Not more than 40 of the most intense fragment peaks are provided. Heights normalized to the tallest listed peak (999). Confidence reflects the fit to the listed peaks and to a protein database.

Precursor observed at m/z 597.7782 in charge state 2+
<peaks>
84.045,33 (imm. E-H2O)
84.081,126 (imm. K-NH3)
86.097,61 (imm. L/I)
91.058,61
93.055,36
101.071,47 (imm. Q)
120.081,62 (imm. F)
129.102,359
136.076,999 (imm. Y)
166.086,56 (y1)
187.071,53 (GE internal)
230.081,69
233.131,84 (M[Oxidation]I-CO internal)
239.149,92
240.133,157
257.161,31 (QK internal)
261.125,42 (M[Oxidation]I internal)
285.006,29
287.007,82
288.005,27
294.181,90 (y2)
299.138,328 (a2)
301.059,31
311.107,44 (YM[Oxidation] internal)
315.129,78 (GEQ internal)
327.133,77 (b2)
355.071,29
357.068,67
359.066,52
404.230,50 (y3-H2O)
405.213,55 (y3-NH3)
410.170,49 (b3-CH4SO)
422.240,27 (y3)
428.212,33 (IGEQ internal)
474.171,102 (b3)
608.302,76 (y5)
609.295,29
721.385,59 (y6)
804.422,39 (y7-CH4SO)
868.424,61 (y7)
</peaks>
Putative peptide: YYM[Oxidation]IGEQKF
ID confidence: 0.95
Could also be: nothing close
Calculated mass: 1193.5427 Da
Mass error: -0.7 ppm
Explained intensity: 71%
Bonds covered: 6 of 8
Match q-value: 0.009
Order not shown by the fragments: G5-E6

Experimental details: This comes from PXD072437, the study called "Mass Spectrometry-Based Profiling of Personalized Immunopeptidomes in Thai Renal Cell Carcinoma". The origin of the sample is Homo sapiens. Experimental condition: material: kidney tumour tissue; clinical group: renal cell carcinoma; extract: HLA class I immunopeptides (W6/32 immunoprecipitation); fraction: 5. Data were acquired on peptides that had not been treated with a protease. Acquisition instrument: Q Exactive HF.